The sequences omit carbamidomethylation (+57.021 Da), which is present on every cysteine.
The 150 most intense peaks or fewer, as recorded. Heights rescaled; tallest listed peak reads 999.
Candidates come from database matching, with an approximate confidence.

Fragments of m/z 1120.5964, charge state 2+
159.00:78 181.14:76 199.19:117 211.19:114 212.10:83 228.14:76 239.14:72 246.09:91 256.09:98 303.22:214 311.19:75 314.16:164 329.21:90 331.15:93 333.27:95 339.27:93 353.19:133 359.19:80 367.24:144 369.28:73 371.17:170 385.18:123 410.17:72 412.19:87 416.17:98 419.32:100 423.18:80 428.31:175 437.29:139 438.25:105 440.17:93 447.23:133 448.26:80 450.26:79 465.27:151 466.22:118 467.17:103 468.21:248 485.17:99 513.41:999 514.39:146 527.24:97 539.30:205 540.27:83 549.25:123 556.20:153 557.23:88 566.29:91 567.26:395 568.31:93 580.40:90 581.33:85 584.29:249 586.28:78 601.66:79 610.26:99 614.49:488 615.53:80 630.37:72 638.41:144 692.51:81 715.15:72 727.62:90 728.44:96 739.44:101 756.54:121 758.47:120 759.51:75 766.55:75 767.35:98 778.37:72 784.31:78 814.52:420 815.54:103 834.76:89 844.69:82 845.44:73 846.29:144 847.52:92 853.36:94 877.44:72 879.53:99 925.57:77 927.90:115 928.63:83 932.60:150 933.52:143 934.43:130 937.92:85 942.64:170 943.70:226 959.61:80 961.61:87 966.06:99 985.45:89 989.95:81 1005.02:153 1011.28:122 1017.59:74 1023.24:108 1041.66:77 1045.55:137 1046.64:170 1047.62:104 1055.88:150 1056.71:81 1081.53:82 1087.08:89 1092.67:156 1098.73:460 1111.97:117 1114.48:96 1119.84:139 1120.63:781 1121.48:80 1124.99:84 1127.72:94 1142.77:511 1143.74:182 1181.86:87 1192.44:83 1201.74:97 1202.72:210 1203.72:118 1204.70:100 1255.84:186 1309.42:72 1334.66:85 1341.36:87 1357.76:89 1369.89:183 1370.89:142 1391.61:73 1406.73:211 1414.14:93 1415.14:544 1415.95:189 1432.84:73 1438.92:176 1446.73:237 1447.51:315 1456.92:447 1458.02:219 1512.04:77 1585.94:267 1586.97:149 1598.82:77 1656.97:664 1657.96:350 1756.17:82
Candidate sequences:
- GPTDNVAESNISLQSLTPLGVK [confident, 99%]
Theoretical neutral mass: 2239.1696 Da
Error: +3.9 ppm
Explained intensity: 42%
Protein match: ER membrane protein complex subunit 2 (Tb07.2F2.580, Q57VI5)
Protein positions: 3-24
Taxon: Trypanosoma brucei
Stretches of unproven order: G1-T3, S12-L13, P18-L19, G20-K22
Ion assignments: 513.41 y(5), 1656.97 y(16), 1142.77 y(11), 614.49 y(6), 1098.73 b(11), 1456.92 y(14), 814.52 y(8), 567.26 b(6)-NH3, 1657.96 y(16) 13C, 1585.94 y(15), 584.29 b(6), 468.21 b(5)-NH3, 1458.02 y(14) 13C, 303.22 y(3), 1255.84 y(12), 1369.89 y(13), 1143.74 y(11) 13C, 1438.92 y(14)-H2O, 942.64 y(9), 371.17 b(4), 1586.97 y(15) 13C, 514.39 y(5) 13C, 638.41 b(7)-NH3, 1370.89 y(13) 13C, 353.19 b(4)-H2O, 815.54 y(8) 13C, 485.17 b(5), 256.09 b(3), 767.35 b(8)-NH3, 853.36 b(9)-H2O, 568.31 b(6)-NH3 13C, 566.29 b(6)-H2O, 727.62 y(7), 985.45 b(10), 1081.53 b(11)-NH3, 1756.17 y(17), 615.53 y(6) 13C, 784.31 b(8), 925.57 y(9)-NH3, 1598.82 a(16), 766.55 b(8)-H2O, 239.14 b(3)-NH3

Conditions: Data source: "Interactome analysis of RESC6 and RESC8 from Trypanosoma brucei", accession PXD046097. The sample was taken from Trypanosoma brucei. The study asks how the organizer protein RESC14 shapes protein interactions within the RNA editing substrate binding complex in Trypanosoma brucei mitochondria. RESC6 and RESC8 were TurboID-tagged in a RESC14 RNAi background, biotinylated mitochondrial proteins were pulled down with streptavidin, and the parental 29-13 cells served as the negative control. Sample details: strain: procyclic form 29-13; material: mitochondrial extract; extract: streptavidin pulldown of biotinylated proteins; genotype: RESC8-TurboID, RESC14 RNAi. Digestion of the proteins employed trypsin. Mass spectrometer: Orbitrap Fusion Lumos. Fragmentation method: HCD. Fragment masses are of low resolution, good to about 0.5 m/z.